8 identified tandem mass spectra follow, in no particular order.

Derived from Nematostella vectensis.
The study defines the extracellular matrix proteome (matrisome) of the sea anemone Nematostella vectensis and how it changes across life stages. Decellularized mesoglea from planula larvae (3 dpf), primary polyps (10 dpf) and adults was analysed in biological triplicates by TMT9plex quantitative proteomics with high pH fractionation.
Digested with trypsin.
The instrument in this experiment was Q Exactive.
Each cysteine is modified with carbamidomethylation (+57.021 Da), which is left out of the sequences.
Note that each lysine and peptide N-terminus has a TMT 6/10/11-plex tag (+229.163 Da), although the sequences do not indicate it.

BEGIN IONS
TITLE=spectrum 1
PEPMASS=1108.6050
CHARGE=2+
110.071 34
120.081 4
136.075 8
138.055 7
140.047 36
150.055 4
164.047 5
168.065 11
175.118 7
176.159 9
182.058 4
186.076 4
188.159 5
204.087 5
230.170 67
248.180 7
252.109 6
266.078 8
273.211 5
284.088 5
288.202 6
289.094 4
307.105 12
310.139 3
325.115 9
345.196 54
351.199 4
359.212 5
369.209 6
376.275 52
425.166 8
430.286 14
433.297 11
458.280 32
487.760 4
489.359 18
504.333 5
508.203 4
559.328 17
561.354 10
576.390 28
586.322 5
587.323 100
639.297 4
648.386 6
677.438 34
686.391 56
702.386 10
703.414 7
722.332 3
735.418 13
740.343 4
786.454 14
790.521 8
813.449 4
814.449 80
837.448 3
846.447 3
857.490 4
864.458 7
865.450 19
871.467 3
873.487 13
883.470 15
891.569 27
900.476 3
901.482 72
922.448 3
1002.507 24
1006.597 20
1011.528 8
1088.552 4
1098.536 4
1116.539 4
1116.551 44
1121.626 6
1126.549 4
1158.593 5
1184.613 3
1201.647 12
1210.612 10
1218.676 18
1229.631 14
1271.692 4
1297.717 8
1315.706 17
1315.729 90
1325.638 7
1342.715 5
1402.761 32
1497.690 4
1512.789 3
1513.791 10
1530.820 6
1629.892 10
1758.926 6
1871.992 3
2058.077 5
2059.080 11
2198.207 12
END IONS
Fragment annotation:
mz,ion
376.275,y1 +K
489.359,y2 +L
576.390,y3 +S
677.438,y4 +T
790.521,y5 +I
891.569,y6 +T
1006.597,y7 +D
1121.626,y8 +D
1218.676,y9 +P
1315.729,y10 +P
1402.761,y11 +S
1530.820,y12 +Q
1629.892,y13 +V
1758.926,y14 +E
345.196,b1 +D
458.280,b2 +I
587.323,b3 +E
686.391,b4 +V
814.449,b5 +Q
901.482,b6 +S
1210.612,b9 +PPD
1325.638,b10 +D
1201.647,y9-NH3
1297.717,y10-H2O
1513.791,y12-NH3
883.470,b6-H2O
430.286,a2
559.328,a3
786.454,a5
873.487,a6
310.139,internal PPD
425.166,internal PPDD
639.297,internal PPDDTI
230.170,whole tag
ID: DIEVQSPPDDTITSLK
Confidence: very high, 99%

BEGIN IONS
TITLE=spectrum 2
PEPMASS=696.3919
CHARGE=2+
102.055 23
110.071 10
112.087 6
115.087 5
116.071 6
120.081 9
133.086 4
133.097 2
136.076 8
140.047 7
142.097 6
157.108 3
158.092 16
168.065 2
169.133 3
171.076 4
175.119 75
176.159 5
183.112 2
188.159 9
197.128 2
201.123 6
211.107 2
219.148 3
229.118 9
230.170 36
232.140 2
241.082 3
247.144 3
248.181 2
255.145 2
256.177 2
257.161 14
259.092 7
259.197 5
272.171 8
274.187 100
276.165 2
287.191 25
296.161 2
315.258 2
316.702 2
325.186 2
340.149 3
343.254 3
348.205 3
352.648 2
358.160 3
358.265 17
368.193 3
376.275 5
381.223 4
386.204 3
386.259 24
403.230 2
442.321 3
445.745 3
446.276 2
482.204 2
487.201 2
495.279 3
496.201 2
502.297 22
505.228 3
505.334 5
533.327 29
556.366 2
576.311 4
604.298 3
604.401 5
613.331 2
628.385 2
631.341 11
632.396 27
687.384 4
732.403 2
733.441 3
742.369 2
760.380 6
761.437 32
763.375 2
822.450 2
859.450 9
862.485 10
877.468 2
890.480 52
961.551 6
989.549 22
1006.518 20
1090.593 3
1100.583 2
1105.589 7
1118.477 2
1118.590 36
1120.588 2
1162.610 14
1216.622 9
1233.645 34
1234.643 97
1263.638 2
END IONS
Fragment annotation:
mz,ion
175.119,y1 +R
274.187,y2 +V
403.230,y3 +E
502.297,y4 +V
631.341,y5 +E
760.380,y6 +E
859.450,y7 +V
1006.518,y8 +F
1105.589,y9 +V
287.191,b1 +G
386.259,b2 +V
533.327,b3 +F
632.396,b4 +V
761.437,b5 +E
890.480,b6 +E
989.549,b7 +V
1118.590,b8 +E
157.108,y1-H2O
158.092,y1-NH3
256.177,y2-H2O
257.161,y2-NH3
386.204,y3-NH3
613.331,y5-H2O
742.369,y6-H2O
1100.583,b8-H2O
259.197,a1
358.265,a2
505.334,a3
604.401,a4
733.441,a5
862.485,a6
961.551,a7
1090.593,a8
687.384,precursor-H2O^2
201.123,internal VE-CO
211.107,internal VE-H2O
219.148,internal VF-CO
229.118,internal VE
241.082,internal EE-H2O
247.144,internal VF
259.092,internal EE
340.149,internal VEE-H2O
358.160,internal VEE
487.201,internal EEVE
505.228,internal FVEE
102.055,immonium E
112.087,immonium R-NH3
120.081,immonium F
230.170,whole tag
ID: GVFVEEVEVR
Confidence: very high, 99%

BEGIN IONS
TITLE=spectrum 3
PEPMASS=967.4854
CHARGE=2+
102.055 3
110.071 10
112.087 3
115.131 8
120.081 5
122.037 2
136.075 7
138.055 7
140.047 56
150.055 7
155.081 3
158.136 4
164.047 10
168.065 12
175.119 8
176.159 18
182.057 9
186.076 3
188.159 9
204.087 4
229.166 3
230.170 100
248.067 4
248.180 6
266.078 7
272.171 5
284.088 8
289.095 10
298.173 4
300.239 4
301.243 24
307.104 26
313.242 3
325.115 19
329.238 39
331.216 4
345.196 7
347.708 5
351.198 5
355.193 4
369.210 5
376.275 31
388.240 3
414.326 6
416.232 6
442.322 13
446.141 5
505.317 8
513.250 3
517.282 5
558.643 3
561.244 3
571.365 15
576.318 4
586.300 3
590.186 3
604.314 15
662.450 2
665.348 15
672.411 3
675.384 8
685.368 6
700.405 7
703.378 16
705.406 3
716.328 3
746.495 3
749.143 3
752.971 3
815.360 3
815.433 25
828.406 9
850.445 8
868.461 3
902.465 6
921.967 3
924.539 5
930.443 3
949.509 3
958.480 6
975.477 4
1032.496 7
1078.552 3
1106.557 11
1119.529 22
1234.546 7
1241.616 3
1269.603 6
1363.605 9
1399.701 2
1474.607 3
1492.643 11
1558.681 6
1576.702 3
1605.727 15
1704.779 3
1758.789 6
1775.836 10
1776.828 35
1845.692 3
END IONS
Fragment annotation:
mz,ion
376.275,y1 +K
505.317,y2 +E
665.348,y3 +C
828.406,y4 +Y
975.477,y5 +F
1032.496,y6 +G
1119.529,y7 +S
1234.546,y8 +D
1363.605,y9 +E
1492.643,y10 +E
1605.727,y11 +I
329.238,b1 +V
442.322,b2 +I
571.365,b3 +E
700.405,b4 +E
815.433,b5 +D
902.465,b6 +S
1106.557,b8 +GF
1269.603,b9 +Y
1558.681,b11 +CE
301.243,a1
414.326,a2
672.411,a4
1078.552,a8
1241.616,a9
958.480,precursor-H2O^2
102.055,immonium E
120.081,immonium F
136.075,immonium Y
230.170,whole tag
ID: VIEEDSGFYCEK
Confidence: very high, 99%

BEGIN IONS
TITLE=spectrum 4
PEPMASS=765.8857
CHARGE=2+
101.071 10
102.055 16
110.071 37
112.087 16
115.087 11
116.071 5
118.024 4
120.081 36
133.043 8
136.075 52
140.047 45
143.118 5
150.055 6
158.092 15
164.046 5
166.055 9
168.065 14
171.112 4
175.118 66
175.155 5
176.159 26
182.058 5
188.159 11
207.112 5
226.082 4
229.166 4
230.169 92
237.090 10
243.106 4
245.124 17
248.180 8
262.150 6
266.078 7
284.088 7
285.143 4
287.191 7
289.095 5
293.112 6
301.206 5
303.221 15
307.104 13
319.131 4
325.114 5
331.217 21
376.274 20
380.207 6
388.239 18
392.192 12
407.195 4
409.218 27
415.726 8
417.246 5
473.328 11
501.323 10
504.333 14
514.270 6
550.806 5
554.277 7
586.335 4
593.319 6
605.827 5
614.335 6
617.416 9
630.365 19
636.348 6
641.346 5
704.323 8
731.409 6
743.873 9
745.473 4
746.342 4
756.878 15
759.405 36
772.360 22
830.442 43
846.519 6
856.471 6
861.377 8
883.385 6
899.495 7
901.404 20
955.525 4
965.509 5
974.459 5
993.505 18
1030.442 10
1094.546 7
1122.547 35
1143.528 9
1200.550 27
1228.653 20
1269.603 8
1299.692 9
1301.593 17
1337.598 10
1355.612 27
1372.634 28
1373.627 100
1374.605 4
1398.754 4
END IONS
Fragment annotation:
mz,ion
175.118,y1 +R
262.150,y2 +S
409.218,y3 +F
772.360,y6 +AYE
901.404,y7 +E
1030.442,y8 +E
1143.528,y9 +L
1200.550,y10 +G
331.217,b1 +T
388.239,b2 +G
501.323,b3 +L
630.365,b4 +E
759.405,b5 +E
830.442,b6 +A
993.505,b7 +Y
1122.547,b8 +E
158.092,y1-NH3
245.124,y2-NH3
392.192,y3-NH3
883.385,y7-H2O
303.221,a1
473.328,a3
731.409,a5
965.509,a7
756.878,precursor-H2O^2
143.118,internal GL-CO
171.112,internal GL
293.112,internal YE
102.055,immonium E
112.087,immonium R-NH3
120.081,immonium F
136.075,immonium Y
230.169,whole tag
ID: TGLEEAYEFSR
Confidence: very high, 99%

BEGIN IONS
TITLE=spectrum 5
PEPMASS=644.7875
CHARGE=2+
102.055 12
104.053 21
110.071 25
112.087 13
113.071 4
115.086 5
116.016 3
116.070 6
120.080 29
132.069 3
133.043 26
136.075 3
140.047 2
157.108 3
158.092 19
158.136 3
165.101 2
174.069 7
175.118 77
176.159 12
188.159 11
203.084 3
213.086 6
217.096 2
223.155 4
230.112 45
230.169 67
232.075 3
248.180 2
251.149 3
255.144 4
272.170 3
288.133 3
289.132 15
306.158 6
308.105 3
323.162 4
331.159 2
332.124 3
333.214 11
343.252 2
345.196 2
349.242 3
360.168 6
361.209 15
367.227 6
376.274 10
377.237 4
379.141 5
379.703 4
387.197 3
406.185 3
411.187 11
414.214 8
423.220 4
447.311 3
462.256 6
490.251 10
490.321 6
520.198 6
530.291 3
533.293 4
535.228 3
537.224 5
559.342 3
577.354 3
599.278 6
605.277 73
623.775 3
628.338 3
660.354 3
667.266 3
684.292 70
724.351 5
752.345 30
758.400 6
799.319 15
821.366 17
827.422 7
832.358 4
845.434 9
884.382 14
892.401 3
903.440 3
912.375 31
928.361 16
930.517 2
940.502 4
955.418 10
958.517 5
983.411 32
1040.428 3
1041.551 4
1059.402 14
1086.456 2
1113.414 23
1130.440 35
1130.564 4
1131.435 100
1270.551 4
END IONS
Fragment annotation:
mz,ion
175.118,y1 +R
306.158,y2 +M
537.224,y4 +CA
684.292,y5 +F
799.319,y6 +D
928.361,y7 +E
361.209,b1 +M
490.251,b2 +E
605.277,b3 +D
752.345,b4 +F
912.375,b5 +C
983.411,b6 +A
157.108,y1-H2O
158.092,y1-NH3
289.132,y2-NH3
360.168,y3-NH3
520.198,y4-NH3
667.266,y5-NH3
333.214,a1
462.256,a2
724.351,a4
884.382,a5
955.418,a6
203.084,internal AM
232.075,internal CA
308.105,internal FC
379.141,internal FCA
102.055,immonium E
104.053,immonium M
112.087,immonium R-NH3
120.080,immonium F
133.043,immonium C(cam)
230.169,whole tag
ID: MEDFCAMR
Confidence: very high, 99%

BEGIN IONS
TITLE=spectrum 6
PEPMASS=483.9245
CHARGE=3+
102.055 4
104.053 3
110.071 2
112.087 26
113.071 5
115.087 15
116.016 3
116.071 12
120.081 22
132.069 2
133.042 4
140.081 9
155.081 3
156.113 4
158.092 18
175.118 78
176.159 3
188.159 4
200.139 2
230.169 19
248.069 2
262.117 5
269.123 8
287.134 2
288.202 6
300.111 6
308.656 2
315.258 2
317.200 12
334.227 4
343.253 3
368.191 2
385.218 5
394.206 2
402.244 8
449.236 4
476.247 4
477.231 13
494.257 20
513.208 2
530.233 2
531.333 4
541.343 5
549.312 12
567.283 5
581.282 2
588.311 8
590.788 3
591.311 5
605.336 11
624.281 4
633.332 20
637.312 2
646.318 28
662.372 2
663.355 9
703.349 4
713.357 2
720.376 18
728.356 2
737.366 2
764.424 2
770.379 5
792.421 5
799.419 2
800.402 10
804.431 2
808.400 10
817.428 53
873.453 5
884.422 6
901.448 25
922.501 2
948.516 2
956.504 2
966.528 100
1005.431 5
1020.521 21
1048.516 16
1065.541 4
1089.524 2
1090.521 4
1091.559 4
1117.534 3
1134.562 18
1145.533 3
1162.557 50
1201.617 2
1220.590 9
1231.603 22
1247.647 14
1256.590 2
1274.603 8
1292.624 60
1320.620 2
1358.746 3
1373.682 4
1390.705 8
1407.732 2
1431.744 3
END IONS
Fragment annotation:
mz,ion
175.118,y1 +R
288.202,y2 +L
402.244,y3 +N
549.312,y4 +F
663.355,y5 +N
720.376,y6 +G
817.428,y7 +P
567.283,y9^2 +CR
317.200,b1 +S
477.231,b2 +C
633.332,b3 +R
394.206,b5^2 +PG
901.448,b6 +N
1048.516,b7 +F
1162.557,b8 +N
158.092,y1-NH3
385.218,y3-NH3
703.349,y6-NH3
800.402,y7-NH3
956.504,y8-NH3
308.656,b3-NH3^2
713.357,b4-NH3
770.379,b5-NH3
884.422,b6-NH3
1145.533,b8-NH3
449.236,a2
605.336,a3
873.453,a6
1020.521,a7
1134.562,a8
155.081,internal PG
262.117,internal NF
269.123,internal PGN
530.233,internal PGNFN
112.087,immonium R-NH3
120.081,immonium F
133.042,immonium C(cam)
230.169,whole tag
ID: SCRPGNFNLR
Confidence: very high, 99%

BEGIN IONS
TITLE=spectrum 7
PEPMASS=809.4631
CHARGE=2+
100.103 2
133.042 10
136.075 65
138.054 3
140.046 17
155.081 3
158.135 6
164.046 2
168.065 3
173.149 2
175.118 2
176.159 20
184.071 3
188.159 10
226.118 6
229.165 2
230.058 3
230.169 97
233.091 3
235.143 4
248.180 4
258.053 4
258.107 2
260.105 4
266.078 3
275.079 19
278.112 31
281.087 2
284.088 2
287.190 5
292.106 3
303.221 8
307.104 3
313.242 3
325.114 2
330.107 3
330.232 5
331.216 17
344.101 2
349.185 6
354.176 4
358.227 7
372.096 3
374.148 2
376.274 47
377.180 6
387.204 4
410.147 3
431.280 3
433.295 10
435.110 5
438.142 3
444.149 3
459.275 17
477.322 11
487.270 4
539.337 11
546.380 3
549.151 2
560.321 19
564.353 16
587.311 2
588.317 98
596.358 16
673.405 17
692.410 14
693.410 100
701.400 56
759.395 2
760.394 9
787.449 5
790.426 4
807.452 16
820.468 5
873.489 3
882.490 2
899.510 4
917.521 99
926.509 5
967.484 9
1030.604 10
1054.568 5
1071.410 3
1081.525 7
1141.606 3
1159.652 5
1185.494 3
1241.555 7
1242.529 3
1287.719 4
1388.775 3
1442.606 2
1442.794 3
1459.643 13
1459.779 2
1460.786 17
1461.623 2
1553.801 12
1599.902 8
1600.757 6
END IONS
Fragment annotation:
mz,ion
376.274,y1 +K
477.322,y2 +T
564.353,y3 +S
692.410,y4 +Q
820.468,y5 +Q
917.521,y6 +P
1030.604,y7 +I
1159.652,y8 +E
331.216,b1 +T
459.275,b2 +Q
588.317,b3 +E
701.400,b4 +I
926.509,b6 +PQ
1054.568,b7 +Q
1141.606,b8 +S
899.510,y6-H2O
303.221,a1
431.280,a2
560.321,a3
673.405,a4
354.176,internal PQQ
230.169,whole tag
ID: TQEIPQQSTK
Confidence: very high, 99%

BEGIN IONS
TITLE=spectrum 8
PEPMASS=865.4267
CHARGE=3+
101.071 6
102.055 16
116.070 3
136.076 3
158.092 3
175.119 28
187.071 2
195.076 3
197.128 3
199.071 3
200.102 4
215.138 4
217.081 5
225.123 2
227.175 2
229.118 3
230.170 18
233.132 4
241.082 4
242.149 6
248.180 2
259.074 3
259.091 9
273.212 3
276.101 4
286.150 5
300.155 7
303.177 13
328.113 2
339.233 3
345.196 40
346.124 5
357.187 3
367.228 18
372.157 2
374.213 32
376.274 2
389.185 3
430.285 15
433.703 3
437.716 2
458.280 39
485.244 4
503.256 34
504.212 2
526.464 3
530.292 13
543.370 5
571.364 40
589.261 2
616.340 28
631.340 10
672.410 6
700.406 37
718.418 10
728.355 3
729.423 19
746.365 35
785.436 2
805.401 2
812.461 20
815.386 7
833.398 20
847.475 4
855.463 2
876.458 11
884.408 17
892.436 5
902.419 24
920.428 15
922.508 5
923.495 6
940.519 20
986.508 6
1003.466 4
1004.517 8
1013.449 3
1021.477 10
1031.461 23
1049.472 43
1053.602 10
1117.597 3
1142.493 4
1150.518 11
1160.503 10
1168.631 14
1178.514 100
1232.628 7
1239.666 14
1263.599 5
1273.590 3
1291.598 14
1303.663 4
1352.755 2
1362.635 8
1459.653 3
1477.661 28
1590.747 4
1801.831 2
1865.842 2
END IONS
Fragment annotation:
mz,ion
175.119,y1 +R
303.177,y2 +Q
374.213,y3 +A
503.256,y4 +E
616.340,y5 +L
729.423,y6 +I
876.458,y7 +M(ox)
1004.517,y8 +Q
1117.597,y9 +L
1232.628,y10 +D
1303.663,y11 +A
367.228,b1 +H
530.292,b2 +Y
631.340,b3 +T
746.365,b4 +D
833.398,b5 +S
920.428,b6 +S
1049.472,b7 +E
1178.514,b8 +E
1291.598,b9 +I
1362.635,b10 +A
1477.661,b11 +D
1590.747,b12 +L
1865.842,b14 +QM(ox)
158.092,y1-NH3
286.150,y2-NH3
357.187,y3-NH3
485.244,y4-H2O
812.461,y7-CH4SO
940.519,y8-CH4SO
986.508,y8-H2O
1053.602,y9-CH4SO
1168.631,y10-CH4SO
1239.666,y11-CH4SO
1352.755,y12-CH4SO
728.355,b4-H2O
815.386,b5-H2O
902.419,b6-H2O
1031.461,b7-H2O
1160.503,b8-H2O
1273.590,b9-H2O
1459.653,b11-H2O
1801.831,b14-CH4SO
339.233,a1
805.401,a5
892.436,a6
1021.477,a7
1150.518,a8
1263.599,a9
187.071,internal AD
199.071,internal TD-H2O
200.102,internal AQ
217.081,internal TD
227.175,internal IL
229.118,internal DL
241.082,internal EE-H2O
242.149,internal LQ
259.091,internal EE
276.101,internal QM(ox)
300.155,internal IAD
328.113,internal SEE-H2O
346.124,internal SEE
389.185,internal LQM(ox)
504.212,internal DLQM(ox)
101.071,immonium Q
102.055,immonium E
136.076,immonium Y
230.170,whole tag
ID: HYTDSSEEIADLQM(ox)ILEAQR
Confidence: very high, 99%